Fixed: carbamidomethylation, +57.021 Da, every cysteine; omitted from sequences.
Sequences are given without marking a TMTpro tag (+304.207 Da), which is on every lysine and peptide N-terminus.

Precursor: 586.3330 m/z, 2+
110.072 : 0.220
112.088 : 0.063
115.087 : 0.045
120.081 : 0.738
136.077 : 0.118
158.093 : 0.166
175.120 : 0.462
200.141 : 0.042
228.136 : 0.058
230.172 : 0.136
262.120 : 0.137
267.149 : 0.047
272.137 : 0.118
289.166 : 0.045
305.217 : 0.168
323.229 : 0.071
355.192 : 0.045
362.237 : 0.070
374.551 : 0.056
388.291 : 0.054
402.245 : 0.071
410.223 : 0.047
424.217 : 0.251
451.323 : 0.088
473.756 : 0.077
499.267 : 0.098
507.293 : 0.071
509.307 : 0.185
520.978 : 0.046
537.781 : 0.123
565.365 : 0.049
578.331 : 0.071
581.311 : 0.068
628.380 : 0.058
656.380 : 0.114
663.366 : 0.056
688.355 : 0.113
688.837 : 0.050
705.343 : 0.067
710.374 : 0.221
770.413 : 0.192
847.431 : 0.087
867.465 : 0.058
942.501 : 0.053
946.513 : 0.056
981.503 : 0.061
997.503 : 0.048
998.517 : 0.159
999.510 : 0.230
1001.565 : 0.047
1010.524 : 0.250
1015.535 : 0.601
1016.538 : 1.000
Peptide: GFFNLNR
Reliability: secure, 98%
Competing matches: none close
Monoisotopic mass: 1170.6470 Da
Protein: Unconventional myosin-XVIIIa (Myo18a, Q9JMH9)
Protein positions: 44-50
Organism: Mus musculus
Observed mass: 1170.651 Da
Interpreted peaks:
112.088: immonium R-NH3
120.081: immonium F
158.093: y1-NH3
175.120: y1
272.137: y2-NH3
289.166: y2
305.217: cleaved tag
362.237: b1
402.245: y3
499.267: y4-NH3
509.307: b2
628.380: a3
656.380: b3
663.366: y5
770.413: b4

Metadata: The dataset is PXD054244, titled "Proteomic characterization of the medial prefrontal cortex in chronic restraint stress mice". Sampled organism(s): Mus musculus. Recorded for this sample: material: medial prefrontal cortex. Protein cleavage by trypsin. Instrument used: Orbitrap Fusion Lumos.